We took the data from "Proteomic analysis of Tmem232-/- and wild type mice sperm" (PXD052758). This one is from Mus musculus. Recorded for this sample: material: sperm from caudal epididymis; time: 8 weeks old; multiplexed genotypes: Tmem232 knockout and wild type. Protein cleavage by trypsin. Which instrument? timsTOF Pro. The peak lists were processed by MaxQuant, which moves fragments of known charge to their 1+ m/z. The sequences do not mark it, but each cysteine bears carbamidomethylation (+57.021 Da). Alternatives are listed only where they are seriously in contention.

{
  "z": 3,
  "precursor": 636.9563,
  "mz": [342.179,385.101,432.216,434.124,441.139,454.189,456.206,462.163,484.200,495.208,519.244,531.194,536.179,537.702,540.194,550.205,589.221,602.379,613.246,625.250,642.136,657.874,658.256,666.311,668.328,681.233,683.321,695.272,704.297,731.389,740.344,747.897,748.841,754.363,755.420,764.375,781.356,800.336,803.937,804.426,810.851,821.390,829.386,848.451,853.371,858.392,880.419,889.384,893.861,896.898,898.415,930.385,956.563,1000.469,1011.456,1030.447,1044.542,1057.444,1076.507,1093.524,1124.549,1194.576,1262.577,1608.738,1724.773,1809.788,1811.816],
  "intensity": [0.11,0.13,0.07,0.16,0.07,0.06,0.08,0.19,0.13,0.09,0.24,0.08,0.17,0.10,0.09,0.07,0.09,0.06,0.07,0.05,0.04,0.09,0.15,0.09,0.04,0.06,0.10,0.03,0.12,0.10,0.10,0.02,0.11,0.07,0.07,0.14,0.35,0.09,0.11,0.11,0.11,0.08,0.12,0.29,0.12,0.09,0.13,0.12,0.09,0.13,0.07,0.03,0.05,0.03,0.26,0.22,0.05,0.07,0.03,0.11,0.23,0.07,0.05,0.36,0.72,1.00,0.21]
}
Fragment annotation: y15 (1809.788), y6 (781.356), y8 (1011.456), y4 (519.244), y9 (1124.549), internal DNMT (462.163), y15-NH3++ (896.898), internal NMTH (484.200), y7 (880.419), y14-NH3++ (853.371), y5 (666.311), b8 (898.415), y3 (432.216)
Sequence: VSDNMTHLMVDFSQER, near certain, 99%
PTMs: none | Elemental formula: C79H125N23O28S2 | Theoretical neutral mass: 1907.8506 Da | Mass error: -1.8 ppm | Bonds covered: 8 of 15 | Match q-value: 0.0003 | From protein: FSD1-like protein (Fsd1l, Q8BYN5) | Residues: 138-153 | Organism: Mus musculus | Neutral mass: 1907.847 Da | Residues whose order the peaks leave open: S2-H7, Q14-R16